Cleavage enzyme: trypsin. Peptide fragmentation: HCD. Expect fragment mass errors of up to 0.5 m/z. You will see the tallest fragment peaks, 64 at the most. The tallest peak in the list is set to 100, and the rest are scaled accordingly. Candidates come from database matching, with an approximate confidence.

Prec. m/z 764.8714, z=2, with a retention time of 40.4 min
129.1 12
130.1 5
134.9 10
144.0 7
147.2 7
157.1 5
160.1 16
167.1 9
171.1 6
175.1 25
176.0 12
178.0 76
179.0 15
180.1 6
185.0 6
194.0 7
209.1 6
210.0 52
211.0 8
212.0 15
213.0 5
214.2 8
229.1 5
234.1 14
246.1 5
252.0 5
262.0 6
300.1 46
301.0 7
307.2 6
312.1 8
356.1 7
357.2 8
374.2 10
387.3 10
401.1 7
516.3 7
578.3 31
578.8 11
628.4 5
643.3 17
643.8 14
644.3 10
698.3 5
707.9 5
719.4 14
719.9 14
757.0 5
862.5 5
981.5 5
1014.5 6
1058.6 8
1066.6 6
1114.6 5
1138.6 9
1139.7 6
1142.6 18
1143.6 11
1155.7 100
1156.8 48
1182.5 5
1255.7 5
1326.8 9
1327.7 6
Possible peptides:
#1 [Carbamidomethyl]-C[Carbamidomethyl]RPPVGC[Carbamidomethyl]EELVR [60%]
Measured neutral mass: 1527.728 Da
Peak annotations:
| m/z | ion |
|---|---|
| 157.1 | y1-H2O |
| 175.1 | y1 |
| 356.1 | b2-H2O |
| 357.2 | b2-NH3 |
| 374.2 | b2 |
| 387.3 | y3 |
| 516.3 | y4 |
| 578.3 | y10 2+ |
| 862.5 | y7 |
| 1058.6 | y9 |
| 1114.6 | a9 |
| 1138.6 | y10-NH3 |
| 1139.7 | y10-NH3 iso1 |
| 1142.6 | b9 |
| 1143.6 | b9 iso1 |
| 1155.7 | y10 |
| 1156.8 | y10 iso1 |
| 1255.7 | b10 |
| 1326.8 | a11 |